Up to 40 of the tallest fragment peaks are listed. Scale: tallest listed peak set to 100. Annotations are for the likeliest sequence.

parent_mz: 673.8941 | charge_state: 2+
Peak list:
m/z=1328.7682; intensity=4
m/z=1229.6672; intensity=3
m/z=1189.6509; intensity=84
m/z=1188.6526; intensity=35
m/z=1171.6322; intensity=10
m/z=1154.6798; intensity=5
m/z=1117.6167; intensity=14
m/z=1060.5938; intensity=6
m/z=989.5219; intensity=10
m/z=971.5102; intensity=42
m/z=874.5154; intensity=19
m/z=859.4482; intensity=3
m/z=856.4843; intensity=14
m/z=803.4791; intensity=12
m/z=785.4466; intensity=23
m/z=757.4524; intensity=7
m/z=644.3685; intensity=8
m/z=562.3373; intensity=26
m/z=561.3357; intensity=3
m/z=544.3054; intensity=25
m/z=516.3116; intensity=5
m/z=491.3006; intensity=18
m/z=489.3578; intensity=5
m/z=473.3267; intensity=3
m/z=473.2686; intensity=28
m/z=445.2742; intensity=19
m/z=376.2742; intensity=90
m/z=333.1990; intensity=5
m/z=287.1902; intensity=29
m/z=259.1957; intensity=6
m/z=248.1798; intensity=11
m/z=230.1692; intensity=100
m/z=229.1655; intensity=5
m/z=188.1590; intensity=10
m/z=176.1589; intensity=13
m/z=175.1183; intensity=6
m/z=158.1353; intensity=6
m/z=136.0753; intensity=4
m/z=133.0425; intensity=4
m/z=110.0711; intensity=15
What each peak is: y1 at 376.2742 | y2 at 491.3006 | y3 at 562.3373 | y5 at 803.4791 | y6 at 874.5154 | y7 at 1060.5938 | b1 at 287.1902 | b2 at 473.2686 | b3 at 544.3054 | b5 at 785.4466 | b6 at 856.4843 | b7 at 971.5102 | a1 at 259.1957 | a2 at 445.2742 | a3 at 516.3116 | a5 at 757.4524 | cleaved tag at 230.1692
Rank 1: (tmt)-GWAQLADK(tmt)
Match probability: 0.99
Modifications: a TMT 6/10/11-plex tag on the N-terminus and a TMT 6/10/11-plex tag on K8; Elemental formula: C56[13C]8H101N13[15N]2O16; Calculated monoisotopic mass: 1345.7760 Da; Intensity explained: 64%; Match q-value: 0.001; Source protein: U5 small nuclear ribonucleoprotein 200 kDa helicase (NEMVEDRAFT_v1g158557, A7RH22); Location: 1103-1110; Taxon: Nematostella vectensis

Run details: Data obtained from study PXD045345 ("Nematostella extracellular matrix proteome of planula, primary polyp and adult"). Origin (species): Nematostella vectensis. Recorded for this sample: material: decellularized mesoglea (extracellular matrix). Enzyme used for proteolysis: trypsin. The data come from Q Exactive.